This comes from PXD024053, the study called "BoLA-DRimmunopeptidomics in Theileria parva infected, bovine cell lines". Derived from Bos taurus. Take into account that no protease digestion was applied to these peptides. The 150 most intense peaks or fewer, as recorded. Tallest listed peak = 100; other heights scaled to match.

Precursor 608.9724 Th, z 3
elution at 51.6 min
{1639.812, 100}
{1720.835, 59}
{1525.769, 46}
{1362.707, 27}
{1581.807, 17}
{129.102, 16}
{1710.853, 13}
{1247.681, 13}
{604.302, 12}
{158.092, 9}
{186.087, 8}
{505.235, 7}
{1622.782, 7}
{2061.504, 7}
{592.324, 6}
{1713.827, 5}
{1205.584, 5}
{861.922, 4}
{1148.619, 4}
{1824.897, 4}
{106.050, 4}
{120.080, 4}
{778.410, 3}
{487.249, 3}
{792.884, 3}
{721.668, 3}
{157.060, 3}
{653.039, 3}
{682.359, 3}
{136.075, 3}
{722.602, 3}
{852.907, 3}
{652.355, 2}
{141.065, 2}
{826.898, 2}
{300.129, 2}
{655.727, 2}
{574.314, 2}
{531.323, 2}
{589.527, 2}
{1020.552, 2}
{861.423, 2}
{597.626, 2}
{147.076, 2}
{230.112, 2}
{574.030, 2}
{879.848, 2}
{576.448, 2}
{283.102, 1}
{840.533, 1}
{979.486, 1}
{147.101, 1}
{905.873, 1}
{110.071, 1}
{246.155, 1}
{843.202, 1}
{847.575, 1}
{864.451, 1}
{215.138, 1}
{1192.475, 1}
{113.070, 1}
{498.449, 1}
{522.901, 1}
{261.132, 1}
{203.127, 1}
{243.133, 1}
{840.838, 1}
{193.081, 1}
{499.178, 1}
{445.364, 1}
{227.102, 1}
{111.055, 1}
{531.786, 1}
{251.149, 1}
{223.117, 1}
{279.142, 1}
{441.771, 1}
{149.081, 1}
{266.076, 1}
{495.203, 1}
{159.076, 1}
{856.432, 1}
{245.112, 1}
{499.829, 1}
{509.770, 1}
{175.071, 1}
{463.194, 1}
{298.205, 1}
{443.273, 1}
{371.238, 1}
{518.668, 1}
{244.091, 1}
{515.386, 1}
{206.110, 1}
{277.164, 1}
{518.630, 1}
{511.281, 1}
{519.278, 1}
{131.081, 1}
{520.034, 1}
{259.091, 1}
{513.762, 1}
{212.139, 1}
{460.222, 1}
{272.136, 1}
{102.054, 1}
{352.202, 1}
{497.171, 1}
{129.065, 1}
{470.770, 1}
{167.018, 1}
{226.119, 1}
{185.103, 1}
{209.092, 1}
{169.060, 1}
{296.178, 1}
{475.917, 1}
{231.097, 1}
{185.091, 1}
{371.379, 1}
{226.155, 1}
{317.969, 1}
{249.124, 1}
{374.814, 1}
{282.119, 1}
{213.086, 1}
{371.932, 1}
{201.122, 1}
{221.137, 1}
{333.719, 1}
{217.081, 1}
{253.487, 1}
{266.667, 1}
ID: NANYDVQRFIVGSDRA
Confidence: 99%
Modified residues: none
Error: +2.1 ppm
Explained intensity: 53%
Cleavages seen: 11 of 15
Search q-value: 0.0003
From protein: LRP chaperone MESD (MESD, Q3T0U1)
Position in protein: 140-155
Species: Bos taurus
Measured neutral mass: 1823.895 Da
Peak identities: 120.080 Imm-F, 136.075 Imm-Y, 158.092 a2, 169.060 b2-NH3, 186.087 b2, 246.155 y2, 272.136 a3, 282.119 b3-H2O, 283.102 b3-NH3, 300.129 b3, 463.194 b4, 505.235 y5, 604.302 y6, 864.451 y8, 1020.552 y9, 1148.619 y10, 1247.681 y11, 1362.707 y12, 1525.769 y13, 1622.782 y14-NH3, 1639.812 y14, 1710.853 y15, 1824.897 parent